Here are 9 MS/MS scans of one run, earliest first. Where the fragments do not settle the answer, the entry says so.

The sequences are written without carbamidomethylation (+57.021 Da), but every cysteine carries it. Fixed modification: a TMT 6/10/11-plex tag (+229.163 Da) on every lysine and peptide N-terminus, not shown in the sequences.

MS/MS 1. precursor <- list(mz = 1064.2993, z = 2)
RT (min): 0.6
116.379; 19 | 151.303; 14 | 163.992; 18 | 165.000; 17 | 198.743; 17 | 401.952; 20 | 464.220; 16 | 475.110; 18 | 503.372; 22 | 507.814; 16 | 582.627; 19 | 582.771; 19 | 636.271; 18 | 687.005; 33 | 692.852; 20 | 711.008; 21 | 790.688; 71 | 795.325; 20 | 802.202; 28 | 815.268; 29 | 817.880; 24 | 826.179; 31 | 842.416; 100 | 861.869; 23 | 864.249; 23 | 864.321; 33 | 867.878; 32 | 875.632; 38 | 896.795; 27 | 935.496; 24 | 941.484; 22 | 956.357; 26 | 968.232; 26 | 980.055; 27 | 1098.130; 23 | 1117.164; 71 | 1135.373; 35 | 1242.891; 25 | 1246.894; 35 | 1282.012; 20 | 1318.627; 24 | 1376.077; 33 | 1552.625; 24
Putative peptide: unassigned

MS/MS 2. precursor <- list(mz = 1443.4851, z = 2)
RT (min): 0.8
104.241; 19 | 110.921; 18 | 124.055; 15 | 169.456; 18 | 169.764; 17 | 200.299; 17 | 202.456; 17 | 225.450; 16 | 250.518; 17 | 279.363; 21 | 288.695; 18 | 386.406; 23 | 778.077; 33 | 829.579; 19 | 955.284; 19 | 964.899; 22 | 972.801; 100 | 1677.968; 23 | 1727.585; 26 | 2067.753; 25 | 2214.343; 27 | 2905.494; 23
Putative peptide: not identified

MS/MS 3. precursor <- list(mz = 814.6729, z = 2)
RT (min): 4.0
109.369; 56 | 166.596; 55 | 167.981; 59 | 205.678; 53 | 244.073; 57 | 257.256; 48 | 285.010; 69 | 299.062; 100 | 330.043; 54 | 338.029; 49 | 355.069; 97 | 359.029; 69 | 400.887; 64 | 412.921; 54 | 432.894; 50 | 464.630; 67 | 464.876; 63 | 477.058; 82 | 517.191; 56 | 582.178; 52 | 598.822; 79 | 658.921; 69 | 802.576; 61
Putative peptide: unidentified

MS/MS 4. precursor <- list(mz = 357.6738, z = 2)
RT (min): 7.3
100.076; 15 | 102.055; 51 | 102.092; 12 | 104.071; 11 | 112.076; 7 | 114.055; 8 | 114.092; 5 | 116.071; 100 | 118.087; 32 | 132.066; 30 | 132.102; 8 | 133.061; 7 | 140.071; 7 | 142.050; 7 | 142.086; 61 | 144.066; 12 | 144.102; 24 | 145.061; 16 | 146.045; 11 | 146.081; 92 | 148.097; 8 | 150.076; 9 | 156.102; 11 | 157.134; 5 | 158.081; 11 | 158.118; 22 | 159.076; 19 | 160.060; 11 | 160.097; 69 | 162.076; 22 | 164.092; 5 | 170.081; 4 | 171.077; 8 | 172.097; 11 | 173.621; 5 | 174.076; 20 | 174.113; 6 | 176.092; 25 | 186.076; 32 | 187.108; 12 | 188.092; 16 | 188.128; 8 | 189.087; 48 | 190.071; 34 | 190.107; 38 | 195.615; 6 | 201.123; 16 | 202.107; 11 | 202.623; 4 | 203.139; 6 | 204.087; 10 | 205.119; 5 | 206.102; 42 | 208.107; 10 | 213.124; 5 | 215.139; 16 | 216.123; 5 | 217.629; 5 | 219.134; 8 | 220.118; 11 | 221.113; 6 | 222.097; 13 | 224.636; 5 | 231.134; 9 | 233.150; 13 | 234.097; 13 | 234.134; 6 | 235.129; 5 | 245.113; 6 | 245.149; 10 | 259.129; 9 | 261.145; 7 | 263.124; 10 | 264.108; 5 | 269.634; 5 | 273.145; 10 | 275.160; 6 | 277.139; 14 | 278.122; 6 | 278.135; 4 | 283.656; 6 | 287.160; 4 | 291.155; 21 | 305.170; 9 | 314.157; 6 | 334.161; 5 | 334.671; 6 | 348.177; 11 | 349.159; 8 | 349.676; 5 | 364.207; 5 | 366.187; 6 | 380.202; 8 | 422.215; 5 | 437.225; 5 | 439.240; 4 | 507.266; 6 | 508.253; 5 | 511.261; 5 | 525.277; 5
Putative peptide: no peptide assigned

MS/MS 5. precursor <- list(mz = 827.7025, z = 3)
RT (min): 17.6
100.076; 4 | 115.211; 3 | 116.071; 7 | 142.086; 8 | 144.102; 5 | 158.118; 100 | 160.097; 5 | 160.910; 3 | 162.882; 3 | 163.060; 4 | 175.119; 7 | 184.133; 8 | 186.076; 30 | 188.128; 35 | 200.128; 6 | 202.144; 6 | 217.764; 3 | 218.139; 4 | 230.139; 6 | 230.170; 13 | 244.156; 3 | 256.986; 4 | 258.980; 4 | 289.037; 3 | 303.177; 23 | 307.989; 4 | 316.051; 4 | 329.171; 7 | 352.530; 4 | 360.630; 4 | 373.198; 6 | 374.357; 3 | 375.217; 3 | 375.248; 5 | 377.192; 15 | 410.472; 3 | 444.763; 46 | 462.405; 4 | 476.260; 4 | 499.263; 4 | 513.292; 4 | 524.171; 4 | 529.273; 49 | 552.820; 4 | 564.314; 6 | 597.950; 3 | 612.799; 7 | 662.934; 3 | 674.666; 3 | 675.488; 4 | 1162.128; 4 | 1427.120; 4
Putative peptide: none found

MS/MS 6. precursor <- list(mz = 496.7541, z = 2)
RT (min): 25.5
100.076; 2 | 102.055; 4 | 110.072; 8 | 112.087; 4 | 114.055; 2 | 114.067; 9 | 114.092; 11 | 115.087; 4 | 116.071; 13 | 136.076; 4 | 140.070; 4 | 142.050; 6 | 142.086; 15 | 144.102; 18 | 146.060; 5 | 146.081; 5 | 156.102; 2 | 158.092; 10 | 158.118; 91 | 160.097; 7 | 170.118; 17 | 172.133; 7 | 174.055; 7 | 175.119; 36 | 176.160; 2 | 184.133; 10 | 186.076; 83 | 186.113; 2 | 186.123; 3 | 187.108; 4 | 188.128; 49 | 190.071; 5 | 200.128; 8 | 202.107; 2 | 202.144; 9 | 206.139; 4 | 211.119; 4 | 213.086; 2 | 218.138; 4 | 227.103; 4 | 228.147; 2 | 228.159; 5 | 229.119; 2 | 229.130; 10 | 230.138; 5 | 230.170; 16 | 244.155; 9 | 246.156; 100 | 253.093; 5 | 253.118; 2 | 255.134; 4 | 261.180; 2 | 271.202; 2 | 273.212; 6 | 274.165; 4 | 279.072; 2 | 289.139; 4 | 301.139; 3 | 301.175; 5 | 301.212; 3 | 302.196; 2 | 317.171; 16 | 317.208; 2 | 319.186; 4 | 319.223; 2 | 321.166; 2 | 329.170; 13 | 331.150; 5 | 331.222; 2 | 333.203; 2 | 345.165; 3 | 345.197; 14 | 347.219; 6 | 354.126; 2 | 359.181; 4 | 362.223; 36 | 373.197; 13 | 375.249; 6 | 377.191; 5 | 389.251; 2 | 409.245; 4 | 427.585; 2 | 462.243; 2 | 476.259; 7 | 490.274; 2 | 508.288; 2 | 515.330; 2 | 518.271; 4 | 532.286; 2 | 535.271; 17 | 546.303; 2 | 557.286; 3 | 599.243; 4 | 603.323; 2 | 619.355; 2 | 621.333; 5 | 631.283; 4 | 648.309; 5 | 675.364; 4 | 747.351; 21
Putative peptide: unidentified

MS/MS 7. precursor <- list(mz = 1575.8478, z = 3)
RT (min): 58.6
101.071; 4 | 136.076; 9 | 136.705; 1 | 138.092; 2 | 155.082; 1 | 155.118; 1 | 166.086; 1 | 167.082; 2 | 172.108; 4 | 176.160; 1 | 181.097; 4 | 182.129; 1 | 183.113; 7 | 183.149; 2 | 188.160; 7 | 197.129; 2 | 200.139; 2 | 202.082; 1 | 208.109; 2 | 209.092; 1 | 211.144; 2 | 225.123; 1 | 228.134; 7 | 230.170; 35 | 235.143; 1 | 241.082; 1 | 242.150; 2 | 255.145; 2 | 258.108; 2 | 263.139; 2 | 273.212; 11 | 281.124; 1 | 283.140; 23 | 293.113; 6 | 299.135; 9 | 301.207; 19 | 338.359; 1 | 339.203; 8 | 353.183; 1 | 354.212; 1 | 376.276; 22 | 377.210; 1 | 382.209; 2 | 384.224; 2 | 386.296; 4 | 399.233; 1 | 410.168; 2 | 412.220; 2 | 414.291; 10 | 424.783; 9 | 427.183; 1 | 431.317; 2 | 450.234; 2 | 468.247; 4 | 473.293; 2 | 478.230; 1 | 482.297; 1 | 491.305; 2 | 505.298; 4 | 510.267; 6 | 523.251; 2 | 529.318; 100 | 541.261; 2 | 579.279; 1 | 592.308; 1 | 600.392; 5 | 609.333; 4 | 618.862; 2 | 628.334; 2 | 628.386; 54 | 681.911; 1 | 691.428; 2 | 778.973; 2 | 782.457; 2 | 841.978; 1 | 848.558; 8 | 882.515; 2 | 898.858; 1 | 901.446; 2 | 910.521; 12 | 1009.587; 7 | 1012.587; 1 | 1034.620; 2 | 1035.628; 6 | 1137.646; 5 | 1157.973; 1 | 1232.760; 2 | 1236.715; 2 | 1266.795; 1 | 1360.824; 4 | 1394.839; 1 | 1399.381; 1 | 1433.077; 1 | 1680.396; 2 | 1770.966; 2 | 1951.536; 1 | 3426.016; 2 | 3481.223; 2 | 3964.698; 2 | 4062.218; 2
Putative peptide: AIDVPGQVQVYELQPSNLEAEQPLQEIM[Oxidation]GAVVADKDK - 90%
Theoretical neutral mass: 4724.5191 Da
Matched intensity: 80%
Cleavages seen: 16 of 36
Interpreted peaks: b3+ (529.318); b4+ (628.386); cleaved tag (230.170); internal PGQ (283.140); y1+ (376.276); b1+ (301.207); b7+ (910.521); a1+ (273.212); b2+ (414.291); immonium Y (136.076); y3++ (424.783); internal PSN (299.135); y3+ (848.558); internal LQP (339.203); internal QV (228.134); b8+ (1009.587); internal YE (293.113); internal PGQVQ (510.267); a4+ (600.392); b9+ (1137.646); a2+ (386.296); internal ELQP (468.247); internal PGQVQV (609.333); immonium Q (101.071); y9+ (1360.824); internal EQ (258.108); internal VPGQ (382.209); internal PSNLE (541.261); internal PL-CO (183.149); y2-H2O+ (473.293); y5+ (1034.620); b10+ (1236.715); internal QV-CO (200.139); y2+ (491.305); internal VY (263.139); b6+ (782.457); internal LQ (242.150); internal VP (197.129); y7+ (1232.760); internal PSNL (412.220); internal PL (211.144); internal VY-CO (235.143); internal PSN-H2O (281.124); internal SN (202.082); y4++ (482.297); internal PG (155.082)

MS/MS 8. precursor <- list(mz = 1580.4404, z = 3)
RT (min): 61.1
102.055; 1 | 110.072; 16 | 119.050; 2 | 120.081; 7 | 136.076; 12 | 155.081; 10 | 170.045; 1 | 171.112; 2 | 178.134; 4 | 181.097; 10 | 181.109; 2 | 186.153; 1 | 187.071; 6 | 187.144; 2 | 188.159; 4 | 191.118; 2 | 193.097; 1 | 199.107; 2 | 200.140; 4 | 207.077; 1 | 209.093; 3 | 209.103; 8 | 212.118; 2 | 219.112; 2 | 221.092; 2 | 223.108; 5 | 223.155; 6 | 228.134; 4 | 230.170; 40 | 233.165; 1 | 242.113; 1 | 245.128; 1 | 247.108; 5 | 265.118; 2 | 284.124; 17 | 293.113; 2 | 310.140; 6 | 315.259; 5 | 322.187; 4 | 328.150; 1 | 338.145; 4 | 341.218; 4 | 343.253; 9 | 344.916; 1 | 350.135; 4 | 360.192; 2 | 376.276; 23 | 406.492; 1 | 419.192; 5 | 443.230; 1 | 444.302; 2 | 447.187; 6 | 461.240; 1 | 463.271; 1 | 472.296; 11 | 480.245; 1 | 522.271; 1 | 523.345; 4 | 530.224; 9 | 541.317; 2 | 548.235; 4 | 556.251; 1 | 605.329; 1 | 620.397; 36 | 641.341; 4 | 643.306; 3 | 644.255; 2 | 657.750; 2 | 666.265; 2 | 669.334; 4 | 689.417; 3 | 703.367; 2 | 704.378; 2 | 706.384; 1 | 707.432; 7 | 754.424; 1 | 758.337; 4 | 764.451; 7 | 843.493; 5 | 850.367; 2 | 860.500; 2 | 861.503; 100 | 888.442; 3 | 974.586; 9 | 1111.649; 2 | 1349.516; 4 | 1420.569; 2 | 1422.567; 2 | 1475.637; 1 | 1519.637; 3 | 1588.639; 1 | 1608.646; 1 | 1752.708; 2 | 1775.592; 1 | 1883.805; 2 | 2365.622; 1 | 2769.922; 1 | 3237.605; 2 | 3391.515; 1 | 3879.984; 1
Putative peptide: no confident match

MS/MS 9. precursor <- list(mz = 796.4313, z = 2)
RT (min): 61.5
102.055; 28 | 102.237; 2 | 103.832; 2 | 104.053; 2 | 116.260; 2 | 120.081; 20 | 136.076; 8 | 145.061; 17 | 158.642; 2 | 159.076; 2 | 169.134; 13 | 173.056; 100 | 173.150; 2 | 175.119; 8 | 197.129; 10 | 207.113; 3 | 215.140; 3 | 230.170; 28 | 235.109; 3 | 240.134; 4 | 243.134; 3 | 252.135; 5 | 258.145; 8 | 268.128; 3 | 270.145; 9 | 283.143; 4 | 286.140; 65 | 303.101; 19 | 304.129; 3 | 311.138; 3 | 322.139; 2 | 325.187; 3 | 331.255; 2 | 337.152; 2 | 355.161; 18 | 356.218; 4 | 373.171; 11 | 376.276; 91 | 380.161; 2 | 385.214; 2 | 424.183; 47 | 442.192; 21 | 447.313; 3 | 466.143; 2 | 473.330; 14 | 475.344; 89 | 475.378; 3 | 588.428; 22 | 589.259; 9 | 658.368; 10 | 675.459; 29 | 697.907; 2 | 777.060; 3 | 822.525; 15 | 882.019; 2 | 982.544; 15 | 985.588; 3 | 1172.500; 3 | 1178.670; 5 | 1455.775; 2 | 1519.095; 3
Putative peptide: unidentified

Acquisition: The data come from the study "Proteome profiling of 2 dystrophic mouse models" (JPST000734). Species: Mus musculus. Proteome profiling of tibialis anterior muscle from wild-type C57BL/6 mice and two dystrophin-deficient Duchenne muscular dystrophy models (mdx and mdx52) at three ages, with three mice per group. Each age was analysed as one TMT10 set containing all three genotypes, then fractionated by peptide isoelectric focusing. The proteins had been digested by trypsin. Spectra were acquired by HCD fragmentation; the instrument was Q Exactive.